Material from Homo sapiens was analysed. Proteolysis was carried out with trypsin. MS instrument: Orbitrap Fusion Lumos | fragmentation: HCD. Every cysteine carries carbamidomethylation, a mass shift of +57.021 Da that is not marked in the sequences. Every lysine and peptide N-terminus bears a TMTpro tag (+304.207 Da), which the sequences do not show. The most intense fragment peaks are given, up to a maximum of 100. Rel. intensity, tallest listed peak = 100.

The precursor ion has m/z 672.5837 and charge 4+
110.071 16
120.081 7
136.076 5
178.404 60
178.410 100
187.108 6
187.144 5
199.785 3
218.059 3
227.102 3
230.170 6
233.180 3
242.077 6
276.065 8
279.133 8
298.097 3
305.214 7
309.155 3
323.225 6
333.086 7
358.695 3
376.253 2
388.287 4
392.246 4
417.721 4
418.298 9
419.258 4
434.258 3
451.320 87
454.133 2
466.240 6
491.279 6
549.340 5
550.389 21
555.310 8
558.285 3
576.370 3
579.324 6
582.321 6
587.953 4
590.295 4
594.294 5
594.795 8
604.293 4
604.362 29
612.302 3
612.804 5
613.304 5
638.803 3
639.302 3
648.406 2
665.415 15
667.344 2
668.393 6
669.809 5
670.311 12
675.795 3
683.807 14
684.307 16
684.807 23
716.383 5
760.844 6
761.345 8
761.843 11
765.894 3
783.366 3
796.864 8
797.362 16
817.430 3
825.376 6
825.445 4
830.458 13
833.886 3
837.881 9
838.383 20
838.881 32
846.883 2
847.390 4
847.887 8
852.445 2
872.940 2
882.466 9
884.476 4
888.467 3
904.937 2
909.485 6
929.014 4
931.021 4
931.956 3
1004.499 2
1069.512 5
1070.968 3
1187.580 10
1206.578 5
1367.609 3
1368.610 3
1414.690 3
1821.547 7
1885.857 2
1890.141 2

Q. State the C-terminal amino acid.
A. Lysine, written K.

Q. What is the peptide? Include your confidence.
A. LMCSLCHCPGATIGCDVK [almost certain]

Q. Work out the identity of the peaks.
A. 110.071 = immonium H | 305.214 = tag ion | 333.086 = internal-GCD | 418.298 = b1 | 451.320 = y1 | 549.340 = b2 | 550.389 = y2 | 665.415 = y3 | 683.807 = b8++ | 684.307 = b8++ isotope | 684.807 = b8++ 2nd isotope | 760.844 = b10++ | 761.345 = b10++ isotope | 761.843 = b10++ 2nd isotope | 825.445 = y4 | 837.881 = b12-H2O++ | 846.883 = b12++ | 847.390 = b12++ isotope | 847.887 = b12++ 2nd isotope | 882.466 = y5 | 909.485 = b5 | 1069.512 = b6 | 1206.578 = b7

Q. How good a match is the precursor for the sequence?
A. Compared with the calculated m/z (672.5827), the error amounts to +1.4 ppm.

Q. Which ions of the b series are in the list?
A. b1, b2, b5, b6, b7, b8, b10 and b12.

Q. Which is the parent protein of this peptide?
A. PHD finger protein 6 (PHF6, Q8IWS0), residues 80 to 97.

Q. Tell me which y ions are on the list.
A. y1, y2, y3, y4 and y5.